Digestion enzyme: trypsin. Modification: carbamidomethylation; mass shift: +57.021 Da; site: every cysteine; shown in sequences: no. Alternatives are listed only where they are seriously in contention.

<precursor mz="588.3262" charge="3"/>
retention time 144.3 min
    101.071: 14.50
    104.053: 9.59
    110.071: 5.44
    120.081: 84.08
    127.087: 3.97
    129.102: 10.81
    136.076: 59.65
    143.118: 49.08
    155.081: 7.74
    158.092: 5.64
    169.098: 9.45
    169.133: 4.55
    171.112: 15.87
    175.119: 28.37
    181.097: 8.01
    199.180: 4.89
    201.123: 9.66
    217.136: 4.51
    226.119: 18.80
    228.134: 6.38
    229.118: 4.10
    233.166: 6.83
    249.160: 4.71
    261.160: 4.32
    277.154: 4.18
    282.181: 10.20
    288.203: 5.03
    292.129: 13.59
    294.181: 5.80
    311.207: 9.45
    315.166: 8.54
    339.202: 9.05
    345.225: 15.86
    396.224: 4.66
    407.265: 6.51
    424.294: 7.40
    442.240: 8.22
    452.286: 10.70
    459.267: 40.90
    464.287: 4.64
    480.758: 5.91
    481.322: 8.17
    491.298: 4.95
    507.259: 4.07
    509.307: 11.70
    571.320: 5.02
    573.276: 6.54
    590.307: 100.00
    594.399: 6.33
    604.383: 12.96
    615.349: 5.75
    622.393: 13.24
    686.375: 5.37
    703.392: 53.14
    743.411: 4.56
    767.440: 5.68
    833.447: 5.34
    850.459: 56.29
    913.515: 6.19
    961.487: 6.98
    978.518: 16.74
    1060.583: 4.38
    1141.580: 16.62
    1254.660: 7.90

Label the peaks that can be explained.
590.307 y5
120.081 immonium F
136.076 immonium Y
850.459 y7
703.392 y6
143.118 a2
459.267 y4
175.119 y1
226.119 GPA internal
978.518 y8
1141.580 y9
171.112 b2
345.225 y3
101.071 immonium Q
292.129 YQ internal
622.393 b7
604.383 b7-H2O
509.307 b6
282.181 PAL internal
104.053 immonium M
169.098 PA internal
339.202 LGPA internal
442.240 y4-NH3
1254.660 y10
155.081 GP internal
961.487 y8-NH3
233.166 FL-CO internal
573.276 y5-NH3
228.134 b3
594.399 a7
913.515 b9
767.440 b8-H2O
158.092 y1-NH3
288.203 y2
491.298 b6-H2O
249.160 LY-CO internal
396.224 b5
1060.583 b10
261.160 FL internal
277.154 LY internal
127.087 GP-CO internal

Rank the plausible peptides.
GLGPALLYQFLMNGIR (prob. 0.99)